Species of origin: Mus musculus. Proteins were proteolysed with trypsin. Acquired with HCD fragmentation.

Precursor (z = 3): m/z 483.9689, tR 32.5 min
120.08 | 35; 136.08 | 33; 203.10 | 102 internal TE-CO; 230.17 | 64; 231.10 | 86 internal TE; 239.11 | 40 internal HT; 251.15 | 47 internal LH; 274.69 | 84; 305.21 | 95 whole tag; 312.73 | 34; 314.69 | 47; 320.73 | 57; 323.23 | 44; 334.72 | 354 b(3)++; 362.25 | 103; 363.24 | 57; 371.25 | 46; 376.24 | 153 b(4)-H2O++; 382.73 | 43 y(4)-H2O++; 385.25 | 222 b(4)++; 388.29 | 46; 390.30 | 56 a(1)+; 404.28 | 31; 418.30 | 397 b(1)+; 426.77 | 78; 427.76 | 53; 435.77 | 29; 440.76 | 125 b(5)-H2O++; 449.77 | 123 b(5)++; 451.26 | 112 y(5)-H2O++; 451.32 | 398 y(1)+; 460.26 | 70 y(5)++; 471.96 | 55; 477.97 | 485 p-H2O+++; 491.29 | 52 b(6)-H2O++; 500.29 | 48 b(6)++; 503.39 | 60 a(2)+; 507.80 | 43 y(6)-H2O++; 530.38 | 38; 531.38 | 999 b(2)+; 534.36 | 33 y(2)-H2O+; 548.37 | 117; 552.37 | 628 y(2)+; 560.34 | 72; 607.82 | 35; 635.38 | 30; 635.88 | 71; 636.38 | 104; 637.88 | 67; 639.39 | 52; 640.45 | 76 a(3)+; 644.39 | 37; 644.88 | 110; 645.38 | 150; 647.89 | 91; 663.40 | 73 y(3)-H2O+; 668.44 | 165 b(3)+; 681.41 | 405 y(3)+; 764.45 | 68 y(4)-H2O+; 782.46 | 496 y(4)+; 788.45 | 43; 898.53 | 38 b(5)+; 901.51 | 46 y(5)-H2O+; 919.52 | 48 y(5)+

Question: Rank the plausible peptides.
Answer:
1. [+304.2071]-LLHTETK[+304.2071]	near certain

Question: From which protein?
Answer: Disks large-associated protein 2 (Dlgap2, Q8BJ42), residues 878 to 884.